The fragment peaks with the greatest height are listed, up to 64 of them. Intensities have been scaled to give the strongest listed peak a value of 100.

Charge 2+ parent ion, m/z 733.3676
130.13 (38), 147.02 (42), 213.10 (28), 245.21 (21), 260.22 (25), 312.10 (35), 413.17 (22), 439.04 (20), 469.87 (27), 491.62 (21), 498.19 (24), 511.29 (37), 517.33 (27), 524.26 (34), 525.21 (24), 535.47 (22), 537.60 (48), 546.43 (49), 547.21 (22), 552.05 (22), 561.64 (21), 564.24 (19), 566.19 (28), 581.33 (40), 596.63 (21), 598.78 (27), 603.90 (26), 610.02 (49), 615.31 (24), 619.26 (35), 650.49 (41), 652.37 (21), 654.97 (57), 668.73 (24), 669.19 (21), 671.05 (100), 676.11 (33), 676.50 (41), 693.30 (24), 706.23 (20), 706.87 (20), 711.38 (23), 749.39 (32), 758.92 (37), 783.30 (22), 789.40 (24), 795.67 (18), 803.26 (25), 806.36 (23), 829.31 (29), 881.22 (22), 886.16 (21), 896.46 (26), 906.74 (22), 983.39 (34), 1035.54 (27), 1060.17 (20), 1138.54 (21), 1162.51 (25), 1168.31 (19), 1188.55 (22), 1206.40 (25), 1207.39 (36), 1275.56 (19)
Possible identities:
1) ETVTNDRNEFLK 99%
Mods: none
Calculated mass: 1464.7209 Da
Mass error: -0.2 ppm
Explained intensity: 21%
Bond coverage: 6 of 11
Protein match: Methylthioribose-1-phosphate isomerase (mtnA, Q113K5)
Residues: 70-81
Species: Trichodesmium erythraeum
Neutral mass: 1464.721 Da
Order taken from the database: T2-T4, N5-D6, N8-F10
Peak annotations: 147.02 y1+, 213.10 b2-H2O+, 260.22 y2+, 312.10 b3-H2O+, 413.17 b4-H2O+, 517.33 a5+, 603.90 b10++, 650.49 y5+, 669.19 y11++, 789.40 y6-NH3+, 806.36 y6+, 1035.54 y8+, 1188.55 b10-H2O+, 1206.40 b10+

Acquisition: Sampled organism(s): Trichodesmium erythraeum IMS101. Proteins extracted, embedded in polyacrylamide tube gel, reduced, alkylated, trypsin digested, peptides extracted; label-free LC-MS/MS on Orbitrap Fusion. The sample: strain: IMS101. The proteins underwent trypsin digestion. Mass spectrometer used: Orbitrap Fusion. Fragment m/z values are accurate only to about 0.5.